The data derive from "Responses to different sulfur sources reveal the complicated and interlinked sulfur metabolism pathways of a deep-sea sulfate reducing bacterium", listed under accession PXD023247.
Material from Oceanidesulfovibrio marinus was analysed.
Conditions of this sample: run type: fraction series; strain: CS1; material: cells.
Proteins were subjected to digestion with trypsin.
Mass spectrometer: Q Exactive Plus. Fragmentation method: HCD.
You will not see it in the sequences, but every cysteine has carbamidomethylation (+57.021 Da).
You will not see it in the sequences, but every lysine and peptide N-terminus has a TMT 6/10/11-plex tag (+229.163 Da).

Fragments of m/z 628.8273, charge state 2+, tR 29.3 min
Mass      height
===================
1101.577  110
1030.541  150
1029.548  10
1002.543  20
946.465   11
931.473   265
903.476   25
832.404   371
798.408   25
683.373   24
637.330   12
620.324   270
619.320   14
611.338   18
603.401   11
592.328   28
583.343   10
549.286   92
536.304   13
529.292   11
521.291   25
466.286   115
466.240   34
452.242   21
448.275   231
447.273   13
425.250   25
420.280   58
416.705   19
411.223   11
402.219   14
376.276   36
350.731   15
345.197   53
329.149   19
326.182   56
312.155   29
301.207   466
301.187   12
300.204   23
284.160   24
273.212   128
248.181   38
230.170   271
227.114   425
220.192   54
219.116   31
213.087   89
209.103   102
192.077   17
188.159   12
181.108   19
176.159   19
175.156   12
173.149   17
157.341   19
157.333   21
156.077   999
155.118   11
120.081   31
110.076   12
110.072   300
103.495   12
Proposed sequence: DGFAPDVVAH
Conf.: almost certain, 99%
Mods: only the fixed ones | Chemical formula: C54[13C]4H86N13[15N]O17 | Theoretical neutral mass: 1255.6400 Da | Precursor error: +0.0 ppm | Matched intensity: 70% | Organism: Oceanidesulfovibrio marinus | Specificity: one end was not made by the enzyme | Order taken from the database: P5-D6
Fragment annotation: 156.077 is y1, 227.114 is y2, 832.404 is b6, 110.072 is imm H, 230.170 is cleaved tag, 620.324 is b4, 931.473 is b7, 1030.541 is b8, 1101.577 is b9, 209.103 is y2-H2O, 549.286 is b3, 213.087 is int. PD, 326.182 is y3, 345.197 is b1, 120.081 is imm F, 312.155 is int. PDV, 592.328 is a4, 521.291 is a3, 425.250 is y4, 903.476 is a7, 1002.543 is a8, 402.219 is b2, 619.320 is y6-H2O, 637.330 is y6, 411.223 is int. PDVV